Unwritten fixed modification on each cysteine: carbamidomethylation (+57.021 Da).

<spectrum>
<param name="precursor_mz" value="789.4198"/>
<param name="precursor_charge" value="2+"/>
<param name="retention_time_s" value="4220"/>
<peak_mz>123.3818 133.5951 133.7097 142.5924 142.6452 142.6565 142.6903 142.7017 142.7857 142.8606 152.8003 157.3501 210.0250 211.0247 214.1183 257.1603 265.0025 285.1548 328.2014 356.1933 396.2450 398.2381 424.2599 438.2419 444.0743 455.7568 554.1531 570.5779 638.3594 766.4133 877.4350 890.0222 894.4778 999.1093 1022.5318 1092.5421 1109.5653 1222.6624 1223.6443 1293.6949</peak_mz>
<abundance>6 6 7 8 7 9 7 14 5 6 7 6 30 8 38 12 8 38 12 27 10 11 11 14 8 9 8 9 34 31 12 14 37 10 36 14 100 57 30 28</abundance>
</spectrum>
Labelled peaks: [(214.1183, "b3"), (257.1603, "a4"), (285.1548, "b4"), (356.1933, "b5"), (438.2419, "y3"), (638.3594, "y5"), (766.4133, "y6"), (877.4350, "y7-NH3"), (894.4778, "y7"), (1022.5318, "y8"), (1092.5421, "y9-NH3"), (1109.5653, "y9"), (1222.6624, "y10"), (1293.6949, "y11")]
Peptide: AAAAALSQQQSLQER(+6.02) (near certain, 99%)
Elemental formula: C58[13C]6H110N22O24; Calculated monoisotopic mass: 1576.8265 Da; Precursor mass error: -0.9 ppm; Share of listed intensity explained: 64%; Bonds covered: 9 of 14; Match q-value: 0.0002

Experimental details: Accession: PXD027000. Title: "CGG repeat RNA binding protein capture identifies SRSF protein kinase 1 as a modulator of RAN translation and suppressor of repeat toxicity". The specimen is from Homo sapiens. Conditions of this sample: strain: HEK293T; material: cells; extract: FLAG pull-down of PP7-tagged RNA. Digestion protease: trypsin. Acquisition details: instrument Orbitrap Fusion, fragmentation HCD.